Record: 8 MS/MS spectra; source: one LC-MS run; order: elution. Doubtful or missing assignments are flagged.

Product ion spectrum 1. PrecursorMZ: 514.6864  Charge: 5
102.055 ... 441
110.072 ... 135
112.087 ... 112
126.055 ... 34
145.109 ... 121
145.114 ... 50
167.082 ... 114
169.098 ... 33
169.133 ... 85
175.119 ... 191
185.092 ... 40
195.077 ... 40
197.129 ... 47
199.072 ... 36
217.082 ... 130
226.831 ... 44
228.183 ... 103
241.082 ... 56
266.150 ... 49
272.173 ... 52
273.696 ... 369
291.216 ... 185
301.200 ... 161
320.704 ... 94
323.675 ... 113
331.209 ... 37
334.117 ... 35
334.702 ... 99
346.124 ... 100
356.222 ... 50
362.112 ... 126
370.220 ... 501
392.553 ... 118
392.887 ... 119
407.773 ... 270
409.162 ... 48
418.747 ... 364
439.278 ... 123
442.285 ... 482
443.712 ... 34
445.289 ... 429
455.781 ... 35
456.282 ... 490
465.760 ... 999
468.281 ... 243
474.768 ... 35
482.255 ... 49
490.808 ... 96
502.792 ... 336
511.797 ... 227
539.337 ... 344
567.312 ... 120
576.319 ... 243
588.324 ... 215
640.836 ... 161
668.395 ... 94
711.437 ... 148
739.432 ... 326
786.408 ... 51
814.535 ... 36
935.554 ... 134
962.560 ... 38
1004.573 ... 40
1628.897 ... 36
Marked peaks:
m/z 102.055: imm(E)
m/z 112.087: imm(R-NH3)
m/z 145.109: tag ion
m/z 169.098: internal PA
m/z 169.133: internal PV-CO
m/z 197.129: internal PV
m/z 199.072: internal SE-H2O
m/z 217.082: internal SE
m/z 291.216: y1
m/z 331.209: y2-NH3
m/z 334.702: b5^2
m/z 346.124: internal SEE
m/z 362.112: internal PPS(+79.97)
m/z 370.220: b6^2
m/z 392.553: y8^3
m/z 392.887: y8^3+i
m/z 407.773: y5^2
m/z 418.747: b7^2
m/z 442.285: y6-H3PO4^2
m/z 445.289: y3
m/z 468.281: b8^2
m/z 490.808: y7-H3PO4^2
m/z 502.792: b9-H2O^2
m/z 511.797: b9^2
m/z 539.337: y8-H3PO4^2
m/z 567.312: b10-H2O^2
m/z 576.319: b10^2
m/z 588.324: y8^2
m/z 640.836: b11^2
m/z 668.395: b5
m/z 711.437: a6
m/z 739.432: b6
m/z 814.535: y5
m/z 935.554: b8
m/z 1004.573: b9-H2O
Leading candidate: (+144.10)-ARPAQAPVSEELPPS(+79.97)PK(+144.10)PGK(+144.10) isolated at M+1 (0.99)
Cleavages seen: 11 of 19 | Residues the ladder does not order: A1-Q5, P13-S15, P16-K17, P18-G19

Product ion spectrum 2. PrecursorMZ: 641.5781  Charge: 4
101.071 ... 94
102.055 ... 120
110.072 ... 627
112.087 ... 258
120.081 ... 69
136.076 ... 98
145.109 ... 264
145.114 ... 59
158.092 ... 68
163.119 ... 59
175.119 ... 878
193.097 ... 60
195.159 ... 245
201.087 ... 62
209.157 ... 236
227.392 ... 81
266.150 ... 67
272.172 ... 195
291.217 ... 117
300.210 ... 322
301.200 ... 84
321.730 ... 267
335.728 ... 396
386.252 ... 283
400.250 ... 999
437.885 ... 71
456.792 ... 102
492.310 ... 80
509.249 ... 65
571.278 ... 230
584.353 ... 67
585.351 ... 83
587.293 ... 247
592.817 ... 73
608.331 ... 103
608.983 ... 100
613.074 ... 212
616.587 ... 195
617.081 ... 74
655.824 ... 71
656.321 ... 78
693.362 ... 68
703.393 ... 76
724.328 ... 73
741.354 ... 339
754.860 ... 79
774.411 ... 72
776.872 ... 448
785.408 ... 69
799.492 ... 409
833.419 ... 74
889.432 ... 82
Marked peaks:
m/z 101.071: imm(Q)
m/z 102.055: imm(E)
m/z 110.072: imm(H)
m/z 112.087: imm(R-NH3)
m/z 145.109: tag ion
m/z 158.092: y1-NH3
m/z 175.119: y1
m/z 201.087: internal AE
m/z 209.157: b1^2
m/z 300.210: b3-H3PO4^2
m/z 335.728: b4-H3PO4^2
m/z 400.250: b5-H3PO4^2
m/z 456.792: b6-H3PO4^2
m/z 492.310: b7-H3PO4^2
m/z 571.278: y4-NH3
m/z 587.293: y9^2
m/z 655.824: y10^2
m/z 656.321: y10^2+i
m/z 703.393: b11-H3PO4^2
m/z 741.354: y12^2
m/z 776.872: y13^2
m/z 785.408: y6-NH3
m/z 799.492: b5-H3PO4
m/z 833.419: y14^2
m/z 889.432: y15-NH3^2
Leading candidate: (+144.10)-K(+144.10)LS(+79.97)AELAGNHNQELTPC(+57.02)RR isolated at M+1 (0.99)
Cleavages seen: 7 of 18 | Residues the ladder does not order: L2-E5, G8-N9, N11-R18

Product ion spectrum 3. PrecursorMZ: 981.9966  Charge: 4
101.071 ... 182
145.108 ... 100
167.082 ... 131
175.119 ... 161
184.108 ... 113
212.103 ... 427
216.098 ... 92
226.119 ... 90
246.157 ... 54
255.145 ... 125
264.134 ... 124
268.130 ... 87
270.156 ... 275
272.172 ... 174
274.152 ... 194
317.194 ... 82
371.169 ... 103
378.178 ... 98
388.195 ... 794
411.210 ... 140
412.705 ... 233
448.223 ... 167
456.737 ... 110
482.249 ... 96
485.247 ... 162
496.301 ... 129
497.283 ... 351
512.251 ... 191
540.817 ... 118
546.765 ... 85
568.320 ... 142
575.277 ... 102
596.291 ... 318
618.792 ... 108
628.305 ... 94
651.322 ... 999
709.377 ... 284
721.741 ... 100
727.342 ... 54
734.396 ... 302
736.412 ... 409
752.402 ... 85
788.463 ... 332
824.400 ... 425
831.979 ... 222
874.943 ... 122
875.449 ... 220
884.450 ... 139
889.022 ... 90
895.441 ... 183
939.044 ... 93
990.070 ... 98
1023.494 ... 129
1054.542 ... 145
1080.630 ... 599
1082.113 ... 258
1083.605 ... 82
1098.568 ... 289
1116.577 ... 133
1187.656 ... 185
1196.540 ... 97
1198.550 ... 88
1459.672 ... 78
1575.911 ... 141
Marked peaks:
m/z 101.071: imm(Q)
m/z 145.108: tag ion
m/z 175.119: y1
m/z 246.157: y2
m/z 274.152: b1
m/z 317.194: y3
m/z 411.210: b2
m/z 412.705: b6^2
m/z 448.223: b7^2
m/z 482.249: b3
m/z 512.251: b8^2
m/z 540.817: y9^2
m/z 546.765: b9-H2O^2
m/z 575.277: b10-H2O^2
m/z 596.291: b4
m/z 618.792: b11-H2O^2
m/z 709.377: b5
m/z 727.342: b13^2
m/z 788.463: y13-H3PO4^2
m/z 824.400: b6
m/z 831.979: y14-H3PO4^2
m/z 895.441: b7
m/z 939.044: y16-H3PO4^2
m/z 1023.494: b8
m/z 1080.630: y9
m/z 1575.911: y13-H3PO4
Leading candidate: (+144.10)-EHANIDAQSGSQAPNPSTTISPGK(+144.10)S(+79.97)PPPAK(+144.10)EAAR isolated at M+1 (0.90)
Cleavages seen: 13 of 33 | Residues the ladder does not order: S9-A13, P14-S25, P26-E31

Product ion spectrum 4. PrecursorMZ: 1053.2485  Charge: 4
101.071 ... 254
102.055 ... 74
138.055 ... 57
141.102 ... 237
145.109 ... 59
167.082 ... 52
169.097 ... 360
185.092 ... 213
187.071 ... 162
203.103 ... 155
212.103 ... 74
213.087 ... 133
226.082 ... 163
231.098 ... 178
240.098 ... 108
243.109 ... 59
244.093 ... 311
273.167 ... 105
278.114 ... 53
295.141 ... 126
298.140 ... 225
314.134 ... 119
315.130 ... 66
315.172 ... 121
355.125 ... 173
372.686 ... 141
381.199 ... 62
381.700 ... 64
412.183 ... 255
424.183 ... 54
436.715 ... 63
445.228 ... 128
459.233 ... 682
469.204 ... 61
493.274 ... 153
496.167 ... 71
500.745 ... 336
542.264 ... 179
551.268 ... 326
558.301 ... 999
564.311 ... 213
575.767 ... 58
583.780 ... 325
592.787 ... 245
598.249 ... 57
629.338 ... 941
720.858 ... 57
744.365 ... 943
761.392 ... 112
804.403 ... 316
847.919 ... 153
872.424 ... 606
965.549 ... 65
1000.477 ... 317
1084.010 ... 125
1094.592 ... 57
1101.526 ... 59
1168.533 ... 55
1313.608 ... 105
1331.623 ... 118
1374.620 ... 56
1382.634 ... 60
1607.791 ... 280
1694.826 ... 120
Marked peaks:
m/z 101.071: imm(Q)
m/z 102.055: imm(E)
m/z 141.102: internal PA-CO
m/z 145.109: tag ion
m/z 167.082: internal SP-H2O
m/z 169.097: internal PA
m/z 185.092: internal SP
m/z 187.071: internal AD
m/z 203.103: internal TT
m/z 213.087: internal TE-H2O
m/z 231.098: internal TE
m/z 243.109: internal NQ
m/z 244.093: internal DQ
m/z 273.167: b1
m/z 298.140: internal PAE
m/z 315.130: internal ADQ
m/z 412.183: internal PAEN
m/z 445.228: internal TTEL
m/z 459.233: b3
m/z 469.204: internal PAENG
m/z 493.274: y3
m/z 558.301: b4
m/z 564.311: y4
m/z 598.249: internal PAENGE
m/z 629.338: b5
m/z 744.365: b6
m/z 804.403: y12^2
m/z 847.919: y13^2
m/z 872.424: b7
m/z 965.549: y6
m/z 1000.477: b8
m/z 1084.010: y17^2
m/z 1094.592: y7
m/z 1101.526: b9
m/z 1168.533: y19-NH3^2
m/z 1313.608: b11-H2O
m/z 1331.623: b11
m/z 1382.634: y23^2
m/z 1607.791: y12
m/z 1694.826: y13
Leading candidate: (+144.10)-QADVADQQTTELPAENGETENQSPASEEEK(+144.10)EAK(+144.10)SD isolated at M+2 (0.90); else (+144.10)-QADVADQQTTELPAEN(+0.98)GETENQSPASEEEK(+144.10)EAK(+144.10)SD isolated at M+1 (0.10)
Either deamidation, or the instrument picked a heavier isotope.
Cleavages seen: 17 of 34 | Residues the ladder does not order: A2-D3, T10-E11, P13-E18, T19-Q22, P24-E28, K30-E31, K33-D35

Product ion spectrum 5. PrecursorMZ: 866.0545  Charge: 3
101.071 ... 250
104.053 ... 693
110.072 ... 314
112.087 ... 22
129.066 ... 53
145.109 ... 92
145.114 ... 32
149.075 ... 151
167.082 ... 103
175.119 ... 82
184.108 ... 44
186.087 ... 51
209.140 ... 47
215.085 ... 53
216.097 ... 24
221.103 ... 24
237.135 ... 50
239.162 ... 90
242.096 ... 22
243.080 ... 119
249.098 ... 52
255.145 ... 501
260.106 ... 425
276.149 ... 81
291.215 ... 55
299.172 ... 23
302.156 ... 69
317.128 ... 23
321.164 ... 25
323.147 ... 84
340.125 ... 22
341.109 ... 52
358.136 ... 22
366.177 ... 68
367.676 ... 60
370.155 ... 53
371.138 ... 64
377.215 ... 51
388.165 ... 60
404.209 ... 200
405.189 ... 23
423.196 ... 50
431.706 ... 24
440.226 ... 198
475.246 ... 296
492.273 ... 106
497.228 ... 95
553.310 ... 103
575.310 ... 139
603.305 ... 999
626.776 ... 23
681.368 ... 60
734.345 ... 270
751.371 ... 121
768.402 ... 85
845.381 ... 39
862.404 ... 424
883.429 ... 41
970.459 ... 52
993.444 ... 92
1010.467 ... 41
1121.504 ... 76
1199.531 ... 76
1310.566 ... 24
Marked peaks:
m/z 101.071: imm(Q)
m/z 104.053: imm(M)
m/z 110.072: imm(H)
m/z 129.066: internal GA
m/z 145.109: tag ion
m/z 186.087: internal QG
m/z 216.097: internal SGA
m/z 237.135: y2-H2O
m/z 255.145: y2
m/z 260.106: internal QM
m/z 276.149: b1
m/z 299.172: internal LGQ
m/z 323.147: internal GQH
m/z 358.136: internal QGGD
m/z 366.177: y3-NH3
m/z 388.165: internal QMQ
m/z 404.209: b2
m/z 423.196: y4-NH3
m/z 440.226: y4
m/z 475.246: b3
m/z 553.310: y5
m/z 575.310: a4
m/z 603.305: b4
m/z 681.368: y7
m/z 734.345: b5
m/z 751.371: y8-NH3
m/z 768.402: y8
m/z 845.381: b6-NH3
m/z 862.404: b6
m/z 883.429: y9
m/z 970.459: y10
m/z 993.444: b7
m/z 1121.504: b8
m/z 1199.531: y13
m/z 1310.566: y14-NH3
Leading candidate: (+144.10)-MQAQMQMQM(+15.99)QGGDSDSGALGQHV isolated at M+1 (0.95)
Cleavages seen: 16 of 22 | Residues the ladder does not order: M9-Q10, G11-D13, G17-A18, G20-Q21, H22-V23

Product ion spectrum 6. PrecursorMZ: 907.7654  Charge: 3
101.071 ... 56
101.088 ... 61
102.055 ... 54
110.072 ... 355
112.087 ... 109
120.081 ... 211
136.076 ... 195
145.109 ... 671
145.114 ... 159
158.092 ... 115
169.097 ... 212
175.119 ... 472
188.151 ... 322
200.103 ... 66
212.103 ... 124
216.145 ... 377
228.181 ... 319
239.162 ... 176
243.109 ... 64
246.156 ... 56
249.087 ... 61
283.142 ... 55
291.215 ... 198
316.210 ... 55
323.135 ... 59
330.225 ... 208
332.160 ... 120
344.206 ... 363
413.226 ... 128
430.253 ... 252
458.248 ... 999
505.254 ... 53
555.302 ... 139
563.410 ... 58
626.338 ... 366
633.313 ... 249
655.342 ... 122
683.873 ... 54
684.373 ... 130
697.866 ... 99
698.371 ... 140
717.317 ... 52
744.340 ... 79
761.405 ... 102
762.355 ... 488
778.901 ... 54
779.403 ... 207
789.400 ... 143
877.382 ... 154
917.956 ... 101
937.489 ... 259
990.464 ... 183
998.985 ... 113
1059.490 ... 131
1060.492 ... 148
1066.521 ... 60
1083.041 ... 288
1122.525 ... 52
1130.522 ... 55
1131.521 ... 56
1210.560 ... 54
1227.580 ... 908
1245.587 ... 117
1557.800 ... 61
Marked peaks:
m/z 101.071: imm(Q)
m/z 102.055: imm(E)
m/z 112.087: imm(R-NH3)
m/z 120.081: imm(F)
m/z 136.076: imm(Y)
m/z 145.109: tag ion
m/z 158.092: y1-NH3
m/z 169.097: internal PA
m/z 175.119: y1
m/z 188.151: a1
m/z 200.103: internal AGA
m/z 212.103: internal NP
m/z 216.145: b1
m/z 243.109: internal QN
m/z 246.156: y2
m/z 283.142: internal NPA
m/z 316.210: a2
m/z 330.225: internal GK(+144.10)
m/z 332.160: internal PAY
m/z 344.206: b2
m/z 430.253: a3
m/z 458.248: b3
m/z 505.254: y5
m/z 555.302: b4
m/z 626.338: b5
m/z 633.313: y7
m/z 697.866: b10^2
m/z 698.371: b10^2+i
m/z 744.340: y8-H2O
m/z 761.405: a6
m/z 762.355: y8
m/z 778.901: y15-H3PO4^2
m/z 779.403: y15-H3PO4^2+i
m/z 789.400: b6
m/z 877.382: y9
m/z 990.464: y10
m/z 1059.490: y11-H3PO4
m/z 1060.492: y11-H3PO4+i
m/z 1122.525: b9
m/z 1130.522: y12-H3PO4
m/z 1131.521: y20^2
m/z 1227.580: y13-H3PO4
Leading candidate: (+144.10)-AQNPAYFEGK(+144.10)PAS(+79.97)LDEGAMAGAR isolated at M+2 (0.99)
Cleavages seen: 15 of 22 | Residues the ladder does not order: F7-G9, P11-S13, G17-A18, M19-G21

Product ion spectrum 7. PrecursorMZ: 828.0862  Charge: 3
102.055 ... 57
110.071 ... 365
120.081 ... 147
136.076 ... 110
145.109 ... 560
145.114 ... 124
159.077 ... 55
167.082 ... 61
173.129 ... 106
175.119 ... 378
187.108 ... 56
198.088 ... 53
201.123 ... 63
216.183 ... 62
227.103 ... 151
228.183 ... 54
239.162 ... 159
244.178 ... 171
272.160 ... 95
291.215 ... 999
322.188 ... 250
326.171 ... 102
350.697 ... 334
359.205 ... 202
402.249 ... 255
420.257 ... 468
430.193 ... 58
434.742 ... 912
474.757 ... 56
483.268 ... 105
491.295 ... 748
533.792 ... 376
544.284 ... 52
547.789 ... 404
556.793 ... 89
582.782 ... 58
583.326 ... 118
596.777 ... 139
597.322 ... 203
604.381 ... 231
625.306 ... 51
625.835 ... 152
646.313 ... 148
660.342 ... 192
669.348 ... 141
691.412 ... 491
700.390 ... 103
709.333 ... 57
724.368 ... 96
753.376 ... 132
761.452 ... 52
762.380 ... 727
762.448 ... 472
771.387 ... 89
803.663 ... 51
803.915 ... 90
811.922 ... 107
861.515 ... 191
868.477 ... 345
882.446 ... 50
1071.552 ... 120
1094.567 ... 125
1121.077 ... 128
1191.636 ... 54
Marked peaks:
m/z 102.055: imm(E)
m/z 145.109: tag ion
m/z 159.077: internal SA
m/z 173.129: internal SI-CO
m/z 201.123: internal SI
m/z 216.183: a1
m/z 227.103: internal PE
m/z 244.178: b1
m/z 272.160: internal ASI
m/z 291.215: y1
m/z 326.171: internal PEV
m/z 350.697: b5^2
m/z 359.205: b2
m/z 402.249: y2-NH3
m/z 434.742: b7-H3PO4^2
m/z 483.268: b8-H3PO4^2
m/z 544.284: b4
m/z 547.789: b9-H3PO4^2
m/z 596.777: b9^2
m/z 597.322: b10-H3PO4^2
m/z 625.835: b11-H3PO4^2
m/z 646.313: b10^2
m/z 669.348: b12-H3PO4^2
m/z 700.390: b5
m/z 709.333: b12-H2O^2
m/z 762.380: b14-H3PO4^2
m/z 811.922: b15-H3PO4^2
m/z 868.477: b7-H3PO4
m/z 882.446: y16-H2O^2
m/z 1094.567: b9-H3PO4
Leading candidate: (+144.10)-VDNARVS(+79.97)PEVGSADVASIAQK(+144.10) isolated at M+1 (0.55); else another sequence or form (0.45)

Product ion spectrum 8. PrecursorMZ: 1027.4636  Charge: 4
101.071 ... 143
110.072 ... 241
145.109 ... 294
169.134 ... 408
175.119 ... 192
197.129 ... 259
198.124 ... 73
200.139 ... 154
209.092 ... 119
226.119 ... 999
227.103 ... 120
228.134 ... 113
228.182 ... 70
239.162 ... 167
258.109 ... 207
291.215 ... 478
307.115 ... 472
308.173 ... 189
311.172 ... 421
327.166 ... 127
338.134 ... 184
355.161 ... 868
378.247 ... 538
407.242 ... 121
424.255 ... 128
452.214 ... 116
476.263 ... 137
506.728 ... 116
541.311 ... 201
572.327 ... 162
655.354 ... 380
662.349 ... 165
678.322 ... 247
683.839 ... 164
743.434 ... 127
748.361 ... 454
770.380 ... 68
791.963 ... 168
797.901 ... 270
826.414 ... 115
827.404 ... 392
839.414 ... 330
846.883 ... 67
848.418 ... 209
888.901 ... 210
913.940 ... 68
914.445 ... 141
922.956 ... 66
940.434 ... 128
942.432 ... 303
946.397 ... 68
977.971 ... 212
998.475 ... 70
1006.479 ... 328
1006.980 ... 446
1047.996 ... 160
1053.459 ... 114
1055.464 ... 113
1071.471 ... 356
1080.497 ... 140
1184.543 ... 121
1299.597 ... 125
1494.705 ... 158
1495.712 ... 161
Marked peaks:
m/z 101.071: imm(Q)
m/z 145.109: tag ion
m/z 169.134: internal PV-CO
m/z 197.129: internal PV
m/z 198.124: internal PQ-CO
m/z 200.139: internal NI-CO
m/z 209.092: internal EP-H2O
m/z 226.119: internal PQ
m/z 227.103: internal EP
m/z 228.134: internal NI
m/z 258.109: internal QE
m/z 291.215: y1
m/z 308.173: b1
m/z 311.172: internal PVN
m/z 355.161: internal PQE
m/z 378.247: y2
m/z 407.242: b2
m/z 424.255: internal PVNI
m/z 452.214: internal PQEP
m/z 476.263: b3-H3PO4
m/z 541.311: y3
m/z 655.354: y4
m/z 678.322: b5-H3PO4
m/z 683.839: b10-H3PO4^2
m/z 748.361: b11-H3PO4^2
m/z 770.380: y5
m/z 797.901: b12-H3PO4^2
m/z 827.404: y6
m/z 846.883: b12^2
m/z 848.418: b13-H3PO4^2
m/z 888.901: b13-NH3^2
m/z 913.940: b14-H3PO4^2
m/z 914.445: b14-H3PO4^2+i
m/z 942.432: y7
m/z 977.971: b15-H3PO4^2
m/z 1006.479: b16-H3PO4^2
m/z 1006.980: b16-H3PO4^2+i
m/z 1053.459: y8-H2O
m/z 1055.464: b16^2
m/z 1071.471: y8
m/z 1184.543: y9
m/z 1494.705: y12
m/z 1495.712: b11-H3PO4
Leading candidate: (+144.10)-YVS(+79.97)SDGTEK(+144.10)EEVTMQGM(+15.99)PQEPVNIEDGDNYSK(+144.10) isolated at M+2 (0.70); else (+144.10)-YVSS(+79.97)DGTEK(+144.10)EEVTMQGM(+15.99)PQEPVNIEDGDNYSK(+144.10) isolated at M+2 (0.15); else (+144.10)-YVS(+79.97)SDGTEK(+144.10)EEVTMQGM(+15.99)PQEPVN(+0.98)IEDGDNYSK(+144.10) isolated at M+1 (0.05)

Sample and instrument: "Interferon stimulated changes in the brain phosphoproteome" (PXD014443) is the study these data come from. The sample originates from Mus musculus. The sample: material: primary astrocytes; extract: singly phosphorylated peptides; fraction: 2. The digest was prepared with trypsin. The experiment used Q Exactive as its mass spectrometer.